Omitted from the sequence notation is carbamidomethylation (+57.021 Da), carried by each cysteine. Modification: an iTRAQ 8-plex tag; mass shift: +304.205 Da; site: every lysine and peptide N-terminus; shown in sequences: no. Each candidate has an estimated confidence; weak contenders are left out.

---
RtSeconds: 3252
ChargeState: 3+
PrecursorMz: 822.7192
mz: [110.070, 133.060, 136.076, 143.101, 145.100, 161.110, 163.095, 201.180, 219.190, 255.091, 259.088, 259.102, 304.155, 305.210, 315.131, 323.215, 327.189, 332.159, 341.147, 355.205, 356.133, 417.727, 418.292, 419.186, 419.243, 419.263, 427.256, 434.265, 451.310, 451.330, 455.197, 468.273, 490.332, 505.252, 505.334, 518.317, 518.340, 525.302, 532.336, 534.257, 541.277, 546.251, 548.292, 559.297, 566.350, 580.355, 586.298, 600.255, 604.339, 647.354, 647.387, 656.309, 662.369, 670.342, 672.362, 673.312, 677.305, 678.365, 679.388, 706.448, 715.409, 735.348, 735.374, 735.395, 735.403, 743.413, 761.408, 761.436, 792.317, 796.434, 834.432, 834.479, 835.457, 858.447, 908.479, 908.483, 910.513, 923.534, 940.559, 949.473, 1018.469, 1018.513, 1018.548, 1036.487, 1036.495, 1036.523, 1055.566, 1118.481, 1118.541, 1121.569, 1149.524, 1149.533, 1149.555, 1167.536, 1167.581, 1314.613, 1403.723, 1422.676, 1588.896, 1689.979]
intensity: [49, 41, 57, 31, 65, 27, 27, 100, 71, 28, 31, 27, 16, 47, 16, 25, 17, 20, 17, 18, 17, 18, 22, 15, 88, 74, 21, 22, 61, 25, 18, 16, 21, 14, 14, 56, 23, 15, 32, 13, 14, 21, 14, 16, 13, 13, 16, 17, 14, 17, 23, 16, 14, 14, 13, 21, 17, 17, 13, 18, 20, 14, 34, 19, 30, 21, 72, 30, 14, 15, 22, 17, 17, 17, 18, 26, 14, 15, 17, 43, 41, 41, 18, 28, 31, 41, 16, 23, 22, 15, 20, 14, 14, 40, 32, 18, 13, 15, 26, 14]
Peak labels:
133.060  y1 +N
419.263  b1 +N
518.317  b2 +V
678.365  b3 +C
735.374  b4 +G
834.432  b5 +V
949.473  b6 +D
1036.495  b7 +S
1167.536  b8 +M
1018.513  b7-H2O
1149.533  b8-H2O
1422.676  b11-H2O
490.332  a2
305.210  cleaved tag
Interpretation: NVCGVDSMVSSVVATTFTSSN (probable, 85%)
Modifications: only the fixed ones
Elemental formula: C95[13C]7H168N27[15N]O38S2
Theoretical neutral mass: 2465.1721 Da
Error: -14.7 ppm
Share of listed intensity explained: 19%
Bonds covered: 9 of 20
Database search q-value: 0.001
Protein match: Cysteine proteinase (Ahy_B06g079858, A0A444YGD5)
Protein positions: 339-359
Species: Arachis hypogaea

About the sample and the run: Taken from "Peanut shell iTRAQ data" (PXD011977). The sample was prepared from Arachis hypogaea. Experimental condition: run type: fraction series; material: shell; extract: high-pH reversed-phase peptide fraction; itraq channels: mixed treatment conditions. Protease for the digest: trypsin. Instrument of acquisition: TripleTOF 5600.